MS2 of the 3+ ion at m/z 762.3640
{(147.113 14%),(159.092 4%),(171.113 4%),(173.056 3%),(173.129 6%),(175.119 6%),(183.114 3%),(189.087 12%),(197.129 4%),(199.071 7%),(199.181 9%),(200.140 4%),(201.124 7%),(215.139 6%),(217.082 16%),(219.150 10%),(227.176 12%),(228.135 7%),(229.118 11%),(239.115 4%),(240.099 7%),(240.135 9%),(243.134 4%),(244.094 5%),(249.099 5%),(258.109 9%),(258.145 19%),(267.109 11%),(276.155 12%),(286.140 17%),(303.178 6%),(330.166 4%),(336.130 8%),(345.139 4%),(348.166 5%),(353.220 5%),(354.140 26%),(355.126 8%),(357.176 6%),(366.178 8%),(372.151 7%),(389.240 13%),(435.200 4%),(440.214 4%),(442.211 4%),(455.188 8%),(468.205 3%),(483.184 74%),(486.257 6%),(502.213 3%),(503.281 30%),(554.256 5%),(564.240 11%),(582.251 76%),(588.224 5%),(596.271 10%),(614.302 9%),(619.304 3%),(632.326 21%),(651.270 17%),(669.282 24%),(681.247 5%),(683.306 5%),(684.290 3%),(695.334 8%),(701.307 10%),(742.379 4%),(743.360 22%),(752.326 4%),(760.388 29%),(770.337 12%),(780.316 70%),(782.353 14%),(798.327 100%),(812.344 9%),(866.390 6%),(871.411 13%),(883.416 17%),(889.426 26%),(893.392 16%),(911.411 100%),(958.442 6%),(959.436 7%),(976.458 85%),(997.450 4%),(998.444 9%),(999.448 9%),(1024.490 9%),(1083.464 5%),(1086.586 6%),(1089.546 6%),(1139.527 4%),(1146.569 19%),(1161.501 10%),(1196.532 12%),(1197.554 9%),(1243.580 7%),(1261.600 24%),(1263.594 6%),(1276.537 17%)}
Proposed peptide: SEHEVSEIIDGLSEQENLEK
Confidence in the match: secure
Runners-up: none close
Modified residues: none
Chemical formula: C95H153N25O40
Bond coverage: 18 of 19
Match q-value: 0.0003
From protein: Nuclear receptor corepressor 2 (NCOR2, Q9Y618)
Protein's organism: Homo sapiens
Precursor neutral mass: 2284.070 Da
Residues the ladder does not order: S1-E2
Peak labels: 147.113 (y1) | 276.155 (y2) | 389.240 (y3) | 503.281 (y4) | 632.326 (y5) | 760.388 (y6) | 889.426 (y7) | 976.458 (y8) | 1089.546 (y9) | 1146.569 (y10) | 1261.600 (y11) | 217.082 (b2) | 354.140 (b3) | 483.184 (b4) | 582.251 (b5) | 669.282 (b6) | 798.327 (b7) | 911.411 (b8) | 1024.490 (b9) | 1139.527 (b10) | 1196.532 (b11) | 258.145 (y2-H2O) | 486.257 (y4-NH3) | 742.379 (y6-H2O) | 743.360 (y6-NH3) | 871.411 (y7-H2O) | 958.442 (y8-H2O) | 959.436 (y8-NH3) | 1243.580 (y11-H2O) | 199.071 (b2-H2O) | 336.130 (b3-H2O) | 564.240 (b5-H2O) | 651.270 (b6-H2O) | 780.316 (b7-H2O) | 893.392 (b8-H2O) | 189.087 (a2) | 455.188 (a4) | 554.256 (a5) | 770.337 (a7) | 883.416 (a8) | 171.113 (int. GL) | 173.056 (int. DG) | 173.129 (int. LS-CO) | 183.114 (int. LS-H2O) | 199.181 (int. II-CO) | 200.140 (int. NL-CO) | 201.124 (int. LS) | 215.139 (int. EI-CO) | 227.176 (int. II) | 228.135 (int. NL) | 229.118 (int. EV) | 239.115 (int. EH-CO) | 240.099 (int. EQ-H2O) | 243.134 (int. EI) | 244.094 (int. EN) | 249.099 (int. EH-H2O) | 258.109 (int. EQ) | 267.109 (int. EH) | 286.140 (int. IDG) | 330.166 (int. SEI) | 345.139 (int. SEQ) | 348.166 (int. HEV-H2O) | 357.176 (int. ENL) | 366.178 (int. HEV) | 372.151 (int. QEN)

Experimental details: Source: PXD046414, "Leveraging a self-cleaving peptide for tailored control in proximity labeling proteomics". Species: Homo sapiens. The sample: material: cells; extract: streptavidin pull-down of biotinylated proteins. Peptides were generated by digestion with trypsin. For these measurements the instrument was Q Exactive HF. The peak lists were processed by MaxQuant, which moves fragments of known charge to their 1+ m/z.